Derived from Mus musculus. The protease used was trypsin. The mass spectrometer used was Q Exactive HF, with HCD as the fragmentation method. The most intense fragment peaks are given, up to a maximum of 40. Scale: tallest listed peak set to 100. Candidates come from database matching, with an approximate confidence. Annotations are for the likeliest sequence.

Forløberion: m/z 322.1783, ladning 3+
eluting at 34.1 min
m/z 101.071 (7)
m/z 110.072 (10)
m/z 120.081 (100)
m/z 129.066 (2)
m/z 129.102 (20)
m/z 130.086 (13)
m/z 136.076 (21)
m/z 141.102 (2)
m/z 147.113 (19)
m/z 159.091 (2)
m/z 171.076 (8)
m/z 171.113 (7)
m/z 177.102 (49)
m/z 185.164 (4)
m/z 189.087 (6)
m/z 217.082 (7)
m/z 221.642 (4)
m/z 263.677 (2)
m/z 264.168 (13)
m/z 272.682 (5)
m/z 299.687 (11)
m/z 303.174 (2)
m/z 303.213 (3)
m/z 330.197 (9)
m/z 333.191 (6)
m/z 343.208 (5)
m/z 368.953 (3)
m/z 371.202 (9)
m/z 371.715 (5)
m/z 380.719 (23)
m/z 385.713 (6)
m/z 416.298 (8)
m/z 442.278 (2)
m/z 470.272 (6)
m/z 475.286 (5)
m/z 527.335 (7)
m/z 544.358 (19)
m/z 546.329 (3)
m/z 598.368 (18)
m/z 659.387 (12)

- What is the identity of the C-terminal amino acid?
  Lysine, i.e. K.

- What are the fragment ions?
  147.113 = y1, 303.213 = y2, 416.298 = y3, 544.358 = y4, 272.682 = y4 2+, 659.387 = y5, 330.197 = y5 2+, 380.719 = y6 2+, 303.174 = y7 3+, 129.102 = y1-H2O, 130.086 = y1-NH3, 527.335 = y4-NH3, 264.168 = y4-NH3 2+, 371.715 = y6-H2O 2+, 177.102 = a2, 189.087 = int. TD-CO, 217.082 = int. TD, 101.071 = imm(Q), 120.081 = imm(F)

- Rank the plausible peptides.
  GFTDQLRK (0.99)